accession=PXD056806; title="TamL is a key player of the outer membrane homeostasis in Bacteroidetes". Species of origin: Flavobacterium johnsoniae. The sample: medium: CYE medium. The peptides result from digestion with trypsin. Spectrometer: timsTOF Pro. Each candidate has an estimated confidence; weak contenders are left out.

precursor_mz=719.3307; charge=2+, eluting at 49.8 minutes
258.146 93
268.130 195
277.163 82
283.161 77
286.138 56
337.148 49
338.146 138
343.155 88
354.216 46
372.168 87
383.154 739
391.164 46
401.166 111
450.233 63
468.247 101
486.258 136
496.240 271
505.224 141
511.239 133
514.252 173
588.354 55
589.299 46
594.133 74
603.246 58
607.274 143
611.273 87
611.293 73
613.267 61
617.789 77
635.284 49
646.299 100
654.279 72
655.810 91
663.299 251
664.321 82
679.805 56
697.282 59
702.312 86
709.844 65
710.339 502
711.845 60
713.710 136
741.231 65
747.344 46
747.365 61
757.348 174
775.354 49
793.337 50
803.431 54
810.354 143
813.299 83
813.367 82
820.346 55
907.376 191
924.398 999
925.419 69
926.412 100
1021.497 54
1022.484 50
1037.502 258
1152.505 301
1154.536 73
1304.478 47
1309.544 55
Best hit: EGVDINFGTNDEK
Probability: 99%
PTMs: none; Formula: C60H92N16O25; Mass error: +3.4 ppm; Matched intensity: 55%; From protein: 4-hydroxythreonine-4-phosphate dehydrogenase (SAMN05444388_111148, A0A1M5TIW6); Neutral mass: 1436.647 Da; Residues whose order the peaks leave open: E1-V3, G8-T9, N10-K13
Identified fragments: 258.146 -> a3; 268.130 -> b3-H2O; 286.138 -> b3; 383.154 -> b4-H2O; 401.166 -> b4; 496.240 -> b5-H2O; 505.224 -> y4; 514.252 -> b5; 611.273 -> b6-NH3; 617.789 -> y11-NH3++; 646.299 -> y12-NH3++; 663.299 -> y6; 747.365 -> a7; 757.348 -> b7-H2O; 775.354 -> b7; 793.337 -> y7-NH3; 810.354 -> y7; 907.376 -> y8-NH3; 924.398 -> y8; 1037.502 -> y9; 1152.505 -> y10